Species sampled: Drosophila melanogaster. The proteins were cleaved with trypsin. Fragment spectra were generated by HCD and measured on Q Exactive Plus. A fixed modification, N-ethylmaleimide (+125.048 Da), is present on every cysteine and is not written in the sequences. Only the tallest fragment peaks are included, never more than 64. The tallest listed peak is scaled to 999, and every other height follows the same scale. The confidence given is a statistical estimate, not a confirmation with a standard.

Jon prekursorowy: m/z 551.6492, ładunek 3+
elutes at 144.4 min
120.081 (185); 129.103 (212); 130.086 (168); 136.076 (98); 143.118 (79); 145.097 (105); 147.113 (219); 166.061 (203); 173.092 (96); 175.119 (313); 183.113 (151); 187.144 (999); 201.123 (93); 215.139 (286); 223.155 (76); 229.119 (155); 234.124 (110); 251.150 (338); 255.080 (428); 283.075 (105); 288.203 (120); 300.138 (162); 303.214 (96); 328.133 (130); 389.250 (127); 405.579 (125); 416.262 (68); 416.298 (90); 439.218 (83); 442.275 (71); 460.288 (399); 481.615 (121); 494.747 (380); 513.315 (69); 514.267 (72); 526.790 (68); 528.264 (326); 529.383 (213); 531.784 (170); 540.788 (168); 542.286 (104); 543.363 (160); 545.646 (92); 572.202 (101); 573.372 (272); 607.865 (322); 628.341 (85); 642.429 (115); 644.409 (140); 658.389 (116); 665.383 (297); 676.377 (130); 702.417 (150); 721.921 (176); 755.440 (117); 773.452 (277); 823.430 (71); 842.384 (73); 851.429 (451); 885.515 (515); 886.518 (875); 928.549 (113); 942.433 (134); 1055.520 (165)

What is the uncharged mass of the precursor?
With 1.00728 as the proton mass, (m/z − 1.00728) × 3 = 1651.926 Da.

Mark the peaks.
175.12 (y1 +R), 288.20 (y2 +L), 389.25 (y3 +T), 460.29 (y4 +A), 573.37 (y5 +I), 702.42 (y6 +E), 607.87 (y10²⁺), 665.38 (y11²⁺ +D), 721.92 (y12²⁺ +L), 481.62 (y12³⁺), 439.22 (b4), 823.43 (b7 +IRD), 540.79 (b9²⁺ +KE), 442.28 (y4-H2O), 531.78 (b9-H2O²⁺), 183.11 (a2), 545.65 (precursor-H2O³⁺), 513.32 (int(IRDK))

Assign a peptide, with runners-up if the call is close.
{"(pyro)-QVLDIRDKEIATLR": "99%"}
Another precursor seems to contribute: CVEDLLRK, 2+, precursor 550.79. Ions: 147.11 (y1), 303.21 (y2), 328.13 (b2), 416.30 (y3), 529.38 (y4), 572.20 (b4), 644.41 (y5), 773.45 (y6)